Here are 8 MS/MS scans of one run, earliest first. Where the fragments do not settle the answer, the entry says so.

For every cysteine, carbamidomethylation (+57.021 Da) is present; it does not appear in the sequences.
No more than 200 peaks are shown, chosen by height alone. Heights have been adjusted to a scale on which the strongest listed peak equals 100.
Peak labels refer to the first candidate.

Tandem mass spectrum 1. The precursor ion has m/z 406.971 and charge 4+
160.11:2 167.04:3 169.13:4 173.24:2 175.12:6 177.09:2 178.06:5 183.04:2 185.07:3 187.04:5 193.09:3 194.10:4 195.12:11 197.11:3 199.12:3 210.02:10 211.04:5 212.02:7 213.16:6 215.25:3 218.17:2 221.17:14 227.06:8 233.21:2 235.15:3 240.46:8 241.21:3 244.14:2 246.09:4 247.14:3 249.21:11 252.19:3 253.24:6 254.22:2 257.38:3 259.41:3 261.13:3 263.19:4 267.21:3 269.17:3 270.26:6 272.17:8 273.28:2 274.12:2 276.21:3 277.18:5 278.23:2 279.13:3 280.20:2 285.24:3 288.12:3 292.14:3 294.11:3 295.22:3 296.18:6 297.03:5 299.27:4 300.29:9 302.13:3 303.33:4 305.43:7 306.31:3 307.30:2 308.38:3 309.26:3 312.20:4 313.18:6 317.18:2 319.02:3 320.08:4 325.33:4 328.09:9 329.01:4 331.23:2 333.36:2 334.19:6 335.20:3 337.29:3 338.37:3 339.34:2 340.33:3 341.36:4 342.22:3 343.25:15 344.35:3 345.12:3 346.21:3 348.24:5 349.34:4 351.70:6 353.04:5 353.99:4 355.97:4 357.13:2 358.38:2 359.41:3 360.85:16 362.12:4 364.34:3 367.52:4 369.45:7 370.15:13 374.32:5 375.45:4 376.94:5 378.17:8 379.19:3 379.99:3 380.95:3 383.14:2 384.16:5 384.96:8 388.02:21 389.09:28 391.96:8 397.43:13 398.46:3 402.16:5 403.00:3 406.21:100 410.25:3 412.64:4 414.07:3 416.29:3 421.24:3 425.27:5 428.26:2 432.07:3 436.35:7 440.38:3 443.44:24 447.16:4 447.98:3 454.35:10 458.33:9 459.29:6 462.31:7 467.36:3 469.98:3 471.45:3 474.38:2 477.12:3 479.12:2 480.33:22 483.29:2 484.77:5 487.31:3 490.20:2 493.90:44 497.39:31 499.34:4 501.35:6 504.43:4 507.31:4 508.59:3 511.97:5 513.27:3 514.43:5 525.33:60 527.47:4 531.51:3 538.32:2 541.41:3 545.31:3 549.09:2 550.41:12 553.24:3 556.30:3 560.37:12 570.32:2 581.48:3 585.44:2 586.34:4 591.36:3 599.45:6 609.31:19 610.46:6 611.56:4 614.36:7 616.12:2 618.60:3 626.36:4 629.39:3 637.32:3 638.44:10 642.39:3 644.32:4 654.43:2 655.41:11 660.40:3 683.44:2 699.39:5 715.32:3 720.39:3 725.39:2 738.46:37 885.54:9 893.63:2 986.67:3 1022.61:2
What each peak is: y1 +R 175.12, y2 +P 272.17, y3 +A 343.25, y4 +H 480.33, y5 +E 609.31, y5(2+) 305.43, y6 +E 738.46, y7 +F 885.54, y7(2+) 443.44, y8(2+) +T 493.90, y9(2+) +I 550.41, b2 +IR 270.26, b4 +PS 454.35, b5 +A 525.33, b6 +I 638.44, y4-H2O 462.31, b2-NH3 253.24, b4-H2O 436.35, a5 497.39, b7(2+) or y6(2+) 370.15, y5+i 610.46
Candidate: IRPSAITFEEHAPR as its M+1 isotope
Assignment confidence: confident, 99%
Calculated monoisotopic mass: 1622.8529 Da
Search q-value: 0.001

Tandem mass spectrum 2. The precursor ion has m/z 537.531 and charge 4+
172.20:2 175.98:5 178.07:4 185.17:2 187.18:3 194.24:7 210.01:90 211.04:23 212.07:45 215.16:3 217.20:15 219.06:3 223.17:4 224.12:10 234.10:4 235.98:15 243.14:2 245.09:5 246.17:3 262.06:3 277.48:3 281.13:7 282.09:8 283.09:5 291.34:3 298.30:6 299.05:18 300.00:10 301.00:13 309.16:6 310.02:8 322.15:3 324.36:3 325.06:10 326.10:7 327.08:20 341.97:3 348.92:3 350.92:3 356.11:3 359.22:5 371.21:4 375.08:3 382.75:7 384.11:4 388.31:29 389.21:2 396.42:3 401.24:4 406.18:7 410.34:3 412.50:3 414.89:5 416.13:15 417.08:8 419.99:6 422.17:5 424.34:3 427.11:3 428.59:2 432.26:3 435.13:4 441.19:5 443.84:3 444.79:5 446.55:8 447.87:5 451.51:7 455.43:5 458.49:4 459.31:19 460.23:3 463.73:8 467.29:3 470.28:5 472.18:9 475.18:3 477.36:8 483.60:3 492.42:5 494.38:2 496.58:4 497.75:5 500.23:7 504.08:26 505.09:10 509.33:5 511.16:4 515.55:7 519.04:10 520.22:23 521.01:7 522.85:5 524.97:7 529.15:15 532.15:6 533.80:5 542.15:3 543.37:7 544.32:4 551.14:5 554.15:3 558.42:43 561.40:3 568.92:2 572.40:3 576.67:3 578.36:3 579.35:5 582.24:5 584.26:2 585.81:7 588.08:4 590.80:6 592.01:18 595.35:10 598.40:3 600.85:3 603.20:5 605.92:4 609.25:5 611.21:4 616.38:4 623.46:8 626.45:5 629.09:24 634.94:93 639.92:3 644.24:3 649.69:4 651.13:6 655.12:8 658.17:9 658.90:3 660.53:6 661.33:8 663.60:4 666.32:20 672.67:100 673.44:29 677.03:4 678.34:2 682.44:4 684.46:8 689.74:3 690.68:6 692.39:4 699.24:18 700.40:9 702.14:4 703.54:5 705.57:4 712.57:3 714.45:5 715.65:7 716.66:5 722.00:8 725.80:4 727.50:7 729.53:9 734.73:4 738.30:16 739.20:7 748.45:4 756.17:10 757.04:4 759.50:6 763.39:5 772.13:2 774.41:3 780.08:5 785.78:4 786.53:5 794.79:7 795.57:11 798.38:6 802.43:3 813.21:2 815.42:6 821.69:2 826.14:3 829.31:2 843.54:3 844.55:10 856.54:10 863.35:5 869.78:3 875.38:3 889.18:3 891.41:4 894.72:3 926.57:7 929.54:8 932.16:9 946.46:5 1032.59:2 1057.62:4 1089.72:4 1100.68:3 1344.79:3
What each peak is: y4 388.31, y5 +A 459.31, y6 +V 558.42, y8 +MI 802.43, y10 +TE 1032.59, y11 +G 1089.72, y13(2+) +NK 666.32, y17(3+) 592.01, y18(3+) +E 634.94, b7 815.42, b8 +N 929.54, b9 +K 1057.62, b12 +GTE 1344.79, b13(2+) +M 738.30, b15(2+) +IV 844.55, b6-NH3 699.24, b13-H2O(2+) 729.53, a2 or y2-NH3 217.20, y19(3+) or b12(2+) 672.67, y4+i 389.21, y5+i 460.23, b6-NH3+i 700.40
Candidate: MLEGREVNKGTEMIVAPGSK as its M+1 isotope
Assignment confidence: confident, 99%
Calculated monoisotopic mass: 2145.0922 Da
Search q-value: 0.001

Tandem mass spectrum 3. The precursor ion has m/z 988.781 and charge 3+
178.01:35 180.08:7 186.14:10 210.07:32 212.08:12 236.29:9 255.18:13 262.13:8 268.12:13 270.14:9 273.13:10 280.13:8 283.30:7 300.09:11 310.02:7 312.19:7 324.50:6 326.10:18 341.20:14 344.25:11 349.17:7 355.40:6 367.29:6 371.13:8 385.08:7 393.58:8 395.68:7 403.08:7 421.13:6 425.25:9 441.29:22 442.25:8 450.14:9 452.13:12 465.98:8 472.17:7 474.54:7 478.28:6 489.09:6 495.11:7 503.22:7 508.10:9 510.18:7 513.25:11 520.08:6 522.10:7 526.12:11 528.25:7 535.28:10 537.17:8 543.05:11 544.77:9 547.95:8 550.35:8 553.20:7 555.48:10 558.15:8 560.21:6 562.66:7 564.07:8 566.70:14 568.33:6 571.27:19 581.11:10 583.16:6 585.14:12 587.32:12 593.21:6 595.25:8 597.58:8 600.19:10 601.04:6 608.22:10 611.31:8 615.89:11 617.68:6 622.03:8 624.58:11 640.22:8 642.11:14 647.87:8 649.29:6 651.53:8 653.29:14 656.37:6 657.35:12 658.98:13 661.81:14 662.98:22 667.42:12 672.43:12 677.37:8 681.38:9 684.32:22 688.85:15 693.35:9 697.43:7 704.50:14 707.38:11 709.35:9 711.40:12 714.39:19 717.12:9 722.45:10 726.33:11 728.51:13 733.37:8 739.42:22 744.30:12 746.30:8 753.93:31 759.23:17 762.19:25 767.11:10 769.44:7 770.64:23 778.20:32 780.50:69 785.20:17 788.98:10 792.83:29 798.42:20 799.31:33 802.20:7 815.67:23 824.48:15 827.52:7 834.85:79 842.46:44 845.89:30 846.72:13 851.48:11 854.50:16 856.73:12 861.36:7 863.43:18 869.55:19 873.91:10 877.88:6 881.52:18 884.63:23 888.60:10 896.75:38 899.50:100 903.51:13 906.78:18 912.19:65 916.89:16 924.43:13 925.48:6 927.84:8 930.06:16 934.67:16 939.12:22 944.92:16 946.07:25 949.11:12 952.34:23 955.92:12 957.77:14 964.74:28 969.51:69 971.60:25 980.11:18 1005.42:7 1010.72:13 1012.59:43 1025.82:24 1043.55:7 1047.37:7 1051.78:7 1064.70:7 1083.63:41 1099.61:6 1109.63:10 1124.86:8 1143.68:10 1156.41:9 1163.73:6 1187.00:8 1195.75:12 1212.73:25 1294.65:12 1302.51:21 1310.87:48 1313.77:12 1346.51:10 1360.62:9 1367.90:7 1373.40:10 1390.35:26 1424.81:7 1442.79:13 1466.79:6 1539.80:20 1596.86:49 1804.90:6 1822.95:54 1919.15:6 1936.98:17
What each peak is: y5 657.35, y6 +G 714.39, y8 +GA 842.46, y9 +G 899.50, y10 +I 1012.59, y11 +A 1083.63, y12 +E 1212.73, y13 +T 1313.77, y14 +E 1442.79, y15 +P 1539.80, y15(2+) 770.64, y16 +G 1596.86, y16(2+) 799.31, y17(2+) +E 863.43, y18 +P 1822.95, y18(2+) 912.19, y19 +N 1936.98, y20(2+) +I 1025.82, y25(2+) 1310.87, y26(2+) +A 1346.51, b2 +GQ 186.14, b3 +S 273.13, b4 +A 344.25, b14 1424.81, y6-NH3 697.43, y8-H2O 824.48, y9-H2O 881.52, y18-H2O 1804.90, b3-H2O 255.18, a7 656.37, y3 or b5 441.29, b7 or y20(3+) 684.32
Candidate: GQSAPDQTEINPEGPETEAIGGAGTDHER as its M+1 isotope
Assignment confidence: fairly confident, 95%
Calculated monoisotopic mass: 2962.3177 Da
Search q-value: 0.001

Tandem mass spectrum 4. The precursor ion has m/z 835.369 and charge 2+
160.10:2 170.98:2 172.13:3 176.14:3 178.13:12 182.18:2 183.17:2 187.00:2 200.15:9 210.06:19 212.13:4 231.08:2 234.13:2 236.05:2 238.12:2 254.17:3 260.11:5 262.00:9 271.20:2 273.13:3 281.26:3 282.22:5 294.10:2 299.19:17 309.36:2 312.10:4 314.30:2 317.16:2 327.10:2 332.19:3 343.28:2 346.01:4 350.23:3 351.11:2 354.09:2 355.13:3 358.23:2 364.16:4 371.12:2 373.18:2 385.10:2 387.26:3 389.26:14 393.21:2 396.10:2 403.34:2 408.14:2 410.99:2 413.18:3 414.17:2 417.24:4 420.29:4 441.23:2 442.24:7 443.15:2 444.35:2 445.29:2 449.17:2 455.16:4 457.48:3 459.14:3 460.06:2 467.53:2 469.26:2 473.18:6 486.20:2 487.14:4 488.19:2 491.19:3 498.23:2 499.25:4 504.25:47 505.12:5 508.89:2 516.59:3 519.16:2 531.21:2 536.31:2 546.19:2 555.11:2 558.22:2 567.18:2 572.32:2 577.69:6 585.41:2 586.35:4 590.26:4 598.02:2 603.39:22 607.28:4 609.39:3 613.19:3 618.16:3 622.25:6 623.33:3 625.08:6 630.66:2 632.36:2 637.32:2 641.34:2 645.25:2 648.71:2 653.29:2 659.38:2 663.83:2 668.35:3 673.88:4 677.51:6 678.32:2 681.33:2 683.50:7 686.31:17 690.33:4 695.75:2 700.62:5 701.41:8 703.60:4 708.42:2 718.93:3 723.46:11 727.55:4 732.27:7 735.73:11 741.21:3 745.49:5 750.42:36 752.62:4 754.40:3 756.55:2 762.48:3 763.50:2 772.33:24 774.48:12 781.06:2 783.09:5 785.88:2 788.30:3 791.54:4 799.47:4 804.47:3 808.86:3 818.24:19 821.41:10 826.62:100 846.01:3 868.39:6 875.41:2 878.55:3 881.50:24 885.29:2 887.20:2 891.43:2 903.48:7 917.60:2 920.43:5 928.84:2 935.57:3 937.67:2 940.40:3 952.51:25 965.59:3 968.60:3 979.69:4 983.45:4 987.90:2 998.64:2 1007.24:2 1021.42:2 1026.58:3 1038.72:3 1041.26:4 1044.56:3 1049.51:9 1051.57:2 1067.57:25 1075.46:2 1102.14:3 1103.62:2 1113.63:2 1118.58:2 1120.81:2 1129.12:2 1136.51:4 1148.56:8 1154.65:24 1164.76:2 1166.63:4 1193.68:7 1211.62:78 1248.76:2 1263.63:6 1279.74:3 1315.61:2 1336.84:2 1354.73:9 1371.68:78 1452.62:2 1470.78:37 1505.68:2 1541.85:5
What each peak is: y3 +GQK 332.19, y4 +G 389.26, y5 +N[Deamidated] 504.25, y7 +FV 750.42, y8 +M 881.50, y9 +A 952.51, y10 +D 1067.57, y11 +S 1154.65, y12 +G 1211.62, y13 +C 1371.68, y13(2+) 686.31, y14 +V 1470.78, y14(2+) 735.73, b2 +QA 200.15, b3 +V 299.19, b9 920.43, b11 +FV 1166.63, y12-H2O 1193.68, b2-H2O 182.18, b3-H2O 281.26, b3-NH3 282.22, b4-H2O 441.23, b4-NH3 442.24, b5-NH3 499.25, b7-NH3 701.41, b8-NH3 772.33, b9-NH3 903.48, b11-H2O 1148.56, b12-H2O 1263.63, a2 172.13, a7 690.33, y6 or b6 603.39, b10-H2O or y10-H2O 1049.51, precursor-H2O(2+) 826.62, b4-NH3+i 443.15, y5+i 505.12
Candidate: QAVCGSDAMFVN[Deamidated]GGQK
Assignment confidence: confident, 99%
Calculated monoisotopic mass: 1668.7236 Da
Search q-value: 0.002

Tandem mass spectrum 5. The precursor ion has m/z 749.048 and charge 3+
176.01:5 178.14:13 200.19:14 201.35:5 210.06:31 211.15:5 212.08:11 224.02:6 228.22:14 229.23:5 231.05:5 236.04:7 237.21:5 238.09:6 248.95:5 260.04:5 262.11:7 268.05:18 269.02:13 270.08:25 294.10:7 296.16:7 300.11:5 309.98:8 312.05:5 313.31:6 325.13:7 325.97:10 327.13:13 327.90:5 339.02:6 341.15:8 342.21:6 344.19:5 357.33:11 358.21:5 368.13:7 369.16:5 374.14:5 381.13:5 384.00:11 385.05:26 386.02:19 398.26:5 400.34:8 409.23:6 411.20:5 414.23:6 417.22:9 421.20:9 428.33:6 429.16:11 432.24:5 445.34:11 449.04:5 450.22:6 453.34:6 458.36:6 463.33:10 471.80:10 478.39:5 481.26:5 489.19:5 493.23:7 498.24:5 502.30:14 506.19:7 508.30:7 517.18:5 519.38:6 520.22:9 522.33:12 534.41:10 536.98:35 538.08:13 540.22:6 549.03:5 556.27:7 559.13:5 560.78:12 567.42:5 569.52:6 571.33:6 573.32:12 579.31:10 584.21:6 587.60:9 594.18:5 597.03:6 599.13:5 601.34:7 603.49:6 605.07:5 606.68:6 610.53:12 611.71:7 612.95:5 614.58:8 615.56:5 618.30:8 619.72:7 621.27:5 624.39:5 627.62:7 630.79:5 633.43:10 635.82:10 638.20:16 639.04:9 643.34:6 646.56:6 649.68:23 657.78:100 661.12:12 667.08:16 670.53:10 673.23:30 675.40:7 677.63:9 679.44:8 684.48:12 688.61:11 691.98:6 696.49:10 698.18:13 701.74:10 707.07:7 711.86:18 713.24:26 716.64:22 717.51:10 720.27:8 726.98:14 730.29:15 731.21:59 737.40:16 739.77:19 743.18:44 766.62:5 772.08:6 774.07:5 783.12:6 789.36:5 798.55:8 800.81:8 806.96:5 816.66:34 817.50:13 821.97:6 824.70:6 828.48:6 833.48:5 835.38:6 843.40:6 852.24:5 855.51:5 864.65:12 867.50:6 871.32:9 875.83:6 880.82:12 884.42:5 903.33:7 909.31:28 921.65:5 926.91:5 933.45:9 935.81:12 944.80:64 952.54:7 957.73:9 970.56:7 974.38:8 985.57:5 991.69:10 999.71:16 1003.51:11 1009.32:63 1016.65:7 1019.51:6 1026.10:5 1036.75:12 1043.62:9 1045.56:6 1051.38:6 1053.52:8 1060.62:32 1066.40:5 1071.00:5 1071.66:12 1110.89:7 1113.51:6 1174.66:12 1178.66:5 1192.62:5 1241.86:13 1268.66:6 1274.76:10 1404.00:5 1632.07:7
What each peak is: y4 445.34, y5 +K 573.32, y6 +D 688.61, y8 +WE 1003.51, y9 +G 1060.62, y11 +TL 1274.76, y11(2+) 638.20, y14(2+) +EVE 816.66, y15(2+) +K 880.82, y16(2+) +G 909.31, y17(2+) +A 944.80, y18(2+) +E 1009.32, y18(3+) 673.23, b2 +NL 228.22, b3 +E 357.33, b8(2+) 421.20, b9 +E 970.56, b10 +T 1071.66, b2-H2O 210.06, a2 200.19, y10(2+) or y15(3+) 587.60
Candidate: NLEAGKEVETLGWEDKQAAR as its M+1 isotope
Assignment confidence: confident, 99%
Calculated monoisotopic mass: 2243.1182 Da
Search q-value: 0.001

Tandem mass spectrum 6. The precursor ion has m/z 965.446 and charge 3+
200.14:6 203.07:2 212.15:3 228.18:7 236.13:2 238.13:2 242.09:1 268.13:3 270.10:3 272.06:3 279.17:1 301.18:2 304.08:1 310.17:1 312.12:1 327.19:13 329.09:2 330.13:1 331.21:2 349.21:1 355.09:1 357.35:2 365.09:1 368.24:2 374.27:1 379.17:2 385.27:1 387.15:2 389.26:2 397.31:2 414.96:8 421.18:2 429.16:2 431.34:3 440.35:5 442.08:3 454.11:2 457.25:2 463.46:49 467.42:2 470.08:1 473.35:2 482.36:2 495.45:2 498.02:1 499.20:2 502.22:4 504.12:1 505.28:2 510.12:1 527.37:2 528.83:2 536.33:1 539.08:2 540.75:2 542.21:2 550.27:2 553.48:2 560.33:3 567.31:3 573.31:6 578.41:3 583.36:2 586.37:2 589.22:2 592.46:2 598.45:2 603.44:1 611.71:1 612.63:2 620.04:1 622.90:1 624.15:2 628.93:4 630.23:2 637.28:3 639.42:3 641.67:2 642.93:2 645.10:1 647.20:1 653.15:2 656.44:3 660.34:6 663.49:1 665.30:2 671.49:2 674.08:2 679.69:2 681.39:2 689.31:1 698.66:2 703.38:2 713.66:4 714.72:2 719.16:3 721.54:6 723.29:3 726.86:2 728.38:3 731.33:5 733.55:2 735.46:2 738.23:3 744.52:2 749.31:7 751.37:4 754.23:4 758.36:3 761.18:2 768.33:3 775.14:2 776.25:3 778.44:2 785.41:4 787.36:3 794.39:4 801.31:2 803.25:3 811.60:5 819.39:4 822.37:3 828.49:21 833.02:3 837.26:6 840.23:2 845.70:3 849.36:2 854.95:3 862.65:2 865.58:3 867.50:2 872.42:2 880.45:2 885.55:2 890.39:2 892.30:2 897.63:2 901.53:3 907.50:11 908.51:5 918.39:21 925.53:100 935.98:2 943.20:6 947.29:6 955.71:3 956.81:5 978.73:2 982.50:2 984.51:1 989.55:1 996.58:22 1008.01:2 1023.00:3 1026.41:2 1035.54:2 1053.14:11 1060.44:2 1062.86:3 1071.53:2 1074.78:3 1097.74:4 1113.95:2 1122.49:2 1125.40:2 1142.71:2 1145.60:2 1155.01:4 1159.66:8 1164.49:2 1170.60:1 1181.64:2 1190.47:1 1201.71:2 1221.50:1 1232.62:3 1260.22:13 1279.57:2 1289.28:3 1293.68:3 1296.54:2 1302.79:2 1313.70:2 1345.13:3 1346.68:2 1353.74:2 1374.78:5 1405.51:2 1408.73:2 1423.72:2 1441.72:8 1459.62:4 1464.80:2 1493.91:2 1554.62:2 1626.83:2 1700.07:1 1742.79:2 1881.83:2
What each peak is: y4 431.34, y5 +A 502.22, y6 +A 573.31, y7 +S 660.34, y8 +A 731.33, y10 +PP 925.53, y10(2+) 463.46, y11 +A 996.58, y12 +Y 1159.66, y14 +TN 1374.78, b3 +NIV 327.19, b4 +L 440.35, b5 +S 527.37, b25(2+) 1232.62, y10-H2O 907.50, a2 200.14, y9(2+) or b8(2+) 414.96, y9 or b8 828.49
Candidate: NIVLSDGESFN[Deamidated]GDGNTNYAPPASAAANAR
Assignment confidence: leaning, 70%
Next best: NIVLSDGESFNGDGN[Deamidated]TNYAPPASAAANAR - doubtful, 15%; none of these - doubtful, 15%

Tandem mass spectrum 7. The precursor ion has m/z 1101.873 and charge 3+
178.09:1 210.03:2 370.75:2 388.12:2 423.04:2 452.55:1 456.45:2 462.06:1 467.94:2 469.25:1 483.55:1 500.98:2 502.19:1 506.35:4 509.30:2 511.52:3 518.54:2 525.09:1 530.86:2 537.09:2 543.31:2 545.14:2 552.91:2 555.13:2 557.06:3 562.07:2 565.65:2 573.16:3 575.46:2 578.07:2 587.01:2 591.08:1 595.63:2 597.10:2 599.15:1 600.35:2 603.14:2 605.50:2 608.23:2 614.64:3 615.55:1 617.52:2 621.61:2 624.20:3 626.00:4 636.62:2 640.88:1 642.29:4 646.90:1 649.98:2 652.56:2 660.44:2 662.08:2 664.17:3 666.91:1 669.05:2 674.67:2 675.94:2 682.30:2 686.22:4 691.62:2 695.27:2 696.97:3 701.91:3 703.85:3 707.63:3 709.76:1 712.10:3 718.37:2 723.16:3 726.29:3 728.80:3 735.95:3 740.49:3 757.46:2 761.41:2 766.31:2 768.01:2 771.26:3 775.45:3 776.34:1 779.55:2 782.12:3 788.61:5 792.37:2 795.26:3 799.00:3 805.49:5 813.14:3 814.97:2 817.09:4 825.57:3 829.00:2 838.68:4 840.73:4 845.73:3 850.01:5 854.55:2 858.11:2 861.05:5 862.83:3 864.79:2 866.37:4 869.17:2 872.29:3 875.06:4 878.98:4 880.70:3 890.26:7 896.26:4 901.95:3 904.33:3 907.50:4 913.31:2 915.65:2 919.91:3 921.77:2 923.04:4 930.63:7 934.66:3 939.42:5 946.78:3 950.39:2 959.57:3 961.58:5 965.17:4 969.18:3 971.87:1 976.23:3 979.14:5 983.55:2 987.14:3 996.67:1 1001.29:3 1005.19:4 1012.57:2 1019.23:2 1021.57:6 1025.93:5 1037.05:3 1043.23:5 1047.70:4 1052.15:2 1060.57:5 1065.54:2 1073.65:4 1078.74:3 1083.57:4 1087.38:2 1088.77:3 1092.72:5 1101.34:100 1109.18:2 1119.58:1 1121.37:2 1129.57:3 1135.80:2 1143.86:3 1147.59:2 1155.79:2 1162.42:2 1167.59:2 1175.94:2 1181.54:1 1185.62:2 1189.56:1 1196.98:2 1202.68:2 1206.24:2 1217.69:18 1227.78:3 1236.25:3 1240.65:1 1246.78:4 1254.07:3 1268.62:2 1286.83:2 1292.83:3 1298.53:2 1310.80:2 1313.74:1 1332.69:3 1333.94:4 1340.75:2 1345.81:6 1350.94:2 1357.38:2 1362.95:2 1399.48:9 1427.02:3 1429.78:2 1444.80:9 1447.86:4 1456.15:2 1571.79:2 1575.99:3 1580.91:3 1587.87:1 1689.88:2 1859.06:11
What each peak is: y6 718.37, y7 +S 805.49, y9 +SE 1021.57, y11 +PV 1217.69, y12 +D 1332.69, y12(2+) 666.91, y17 1859.06, y20(2+) +VVV 1078.74, y23(2+) +EVS 1236.25, y25(2+) +TQ 1350.94, y26(2+) +P 1399.48, y27(3+) +D 971.87, y29(2+) +FD 1587.87, b4 506.35, b9 1060.57, b9(2+) 530.86, b10 +S 1147.59, b12 +VV 1345.81, b13 +V 1444.80, b16(2+) +PAD 864.79, y13-H2O 1429.78, b10-H2O 1129.57, b23-H2O(2+) 1240.65, a10 1119.58
Candidate: KFDDPTQEVSVVVPADKDDPVSESAEPVFR as its M+1 isotope
Assignment confidence: confident, 99%
Calculated monoisotopic mass: 3301.5990 Da
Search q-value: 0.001

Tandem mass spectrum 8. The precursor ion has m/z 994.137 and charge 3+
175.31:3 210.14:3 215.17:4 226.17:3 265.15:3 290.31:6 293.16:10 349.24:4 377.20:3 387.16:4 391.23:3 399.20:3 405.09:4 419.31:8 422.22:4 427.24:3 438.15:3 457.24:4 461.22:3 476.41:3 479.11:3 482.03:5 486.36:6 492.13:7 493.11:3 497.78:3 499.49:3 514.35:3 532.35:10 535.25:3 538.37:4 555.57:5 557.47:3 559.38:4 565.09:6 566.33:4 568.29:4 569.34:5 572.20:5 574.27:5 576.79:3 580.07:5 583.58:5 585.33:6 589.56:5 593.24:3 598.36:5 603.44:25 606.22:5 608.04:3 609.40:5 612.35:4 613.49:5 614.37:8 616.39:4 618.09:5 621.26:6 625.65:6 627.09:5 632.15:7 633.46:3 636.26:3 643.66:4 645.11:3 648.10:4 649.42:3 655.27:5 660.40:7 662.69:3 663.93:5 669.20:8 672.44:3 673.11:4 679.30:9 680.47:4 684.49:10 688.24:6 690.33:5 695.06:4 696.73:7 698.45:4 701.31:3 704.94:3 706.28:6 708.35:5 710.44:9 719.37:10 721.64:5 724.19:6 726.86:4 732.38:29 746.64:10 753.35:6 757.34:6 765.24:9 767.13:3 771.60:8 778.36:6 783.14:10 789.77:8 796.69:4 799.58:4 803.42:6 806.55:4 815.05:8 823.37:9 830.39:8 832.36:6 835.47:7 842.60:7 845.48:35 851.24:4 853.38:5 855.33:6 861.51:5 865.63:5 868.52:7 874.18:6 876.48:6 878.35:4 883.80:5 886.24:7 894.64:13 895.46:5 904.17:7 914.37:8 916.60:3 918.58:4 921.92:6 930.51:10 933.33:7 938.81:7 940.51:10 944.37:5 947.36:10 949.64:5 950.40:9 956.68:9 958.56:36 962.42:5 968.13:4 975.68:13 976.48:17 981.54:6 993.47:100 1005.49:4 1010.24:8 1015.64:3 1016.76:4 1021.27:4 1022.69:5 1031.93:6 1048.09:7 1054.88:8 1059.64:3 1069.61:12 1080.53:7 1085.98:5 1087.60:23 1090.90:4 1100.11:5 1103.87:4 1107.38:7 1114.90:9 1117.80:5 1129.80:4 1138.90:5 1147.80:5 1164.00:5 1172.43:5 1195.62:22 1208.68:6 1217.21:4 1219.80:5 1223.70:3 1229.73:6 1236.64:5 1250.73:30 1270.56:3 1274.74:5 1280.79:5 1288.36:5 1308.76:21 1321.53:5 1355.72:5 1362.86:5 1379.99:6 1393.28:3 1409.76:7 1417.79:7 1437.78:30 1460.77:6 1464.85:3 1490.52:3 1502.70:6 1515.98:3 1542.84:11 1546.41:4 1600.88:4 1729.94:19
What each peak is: y1 +R 175.31, y2 +D 290.31, y3 +E 419.31, y4 +I 532.35, y5 +A 603.44, y6 +E 732.38, y7 +L 845.48, y8 +I 958.56, y9 +E 1087.60, y10 +Y 1250.73, y12 +YE 1542.84, b2 +VD 215.17, b6 710.44, b8 +LA 894.64, b10 +GE 1080.53, b11 +D 1195.62, b12 +L 1308.76, b13 +E 1437.78, b14 +Y 1600.88, b15 +E 1729.94, b15(2+) 865.63, y4-H2O 514.35, y9-H2O 1069.61, b8-H2O 876.48, b8+i 895.46
Candidate: VDFNHPLAGEDLEYEYEILEAIEDR as its M+1 isotope
Assignment confidence: confident, 99%
Calculated monoisotopic mass: 2978.3822 Da
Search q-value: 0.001

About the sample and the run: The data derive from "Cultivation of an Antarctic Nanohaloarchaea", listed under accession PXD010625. The study cultivates the Antarctic nanohaloarchaeon Candidatus Nanohaloarchaeum antarcticus and shows it depends on the haloarchaeal host Halorubrum lacusprofundi. Proteomics of an enrichment co-culture rich in the nanohaloarchaeon assessed its metabolic pathways and the very large SPEARE protein. Protein from one culture was separated by gel electrophoresis into molecular-weight slices, and each slice was analysed. Cell pellet bead-beaten in RIPA buffer; proteins separated on 3-8% Tris-acetate gel, silver-stained, sliced by size range, reduced, alkylated, trypsin-digested in gel; nanoLC-MS/MS on Orbitrap Fusion Lumos. Sample details: run type: fraction series; organism: Candidatus Nanohaloarchaeum antarcticus with Halorubrum lacusprofundi (enrichment co-culture); material: cells (whole cell protein extract); extract: SDS-PAGE gel slice, in-gel trypsin digest; fraction: gel slice above 315 kDa. Digested with trypsin. Instrument: Orbitrap Fusion Lumos. Fragment m/z values are accurate only to about 0.5.